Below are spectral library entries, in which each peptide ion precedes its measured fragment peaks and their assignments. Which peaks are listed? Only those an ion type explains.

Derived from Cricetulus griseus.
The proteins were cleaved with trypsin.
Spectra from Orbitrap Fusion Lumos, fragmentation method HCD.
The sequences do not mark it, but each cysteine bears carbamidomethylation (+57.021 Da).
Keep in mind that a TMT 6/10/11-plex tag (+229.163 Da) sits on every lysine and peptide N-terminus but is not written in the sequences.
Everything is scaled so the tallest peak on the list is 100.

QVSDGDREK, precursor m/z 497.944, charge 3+
230.170 61 tag ion
322.700 11 y3-NH3(2+)
330.234 9 a1
331.214 31 y3(2+)
358.229 31 b1
376.276 36 y1
417.237 100 y5(2+)
429.302 6 a2
457.297 19 b2
487.309 7 y2-H2O
505.319 26 y2
544.330 11 b3
644.393 9 y3-NH3
659.355 41 b4
716.378 6 b5
831.404 14 b6
1018.499 5 y7-NH3
1035.525 5 y7
Posterior probability: 99%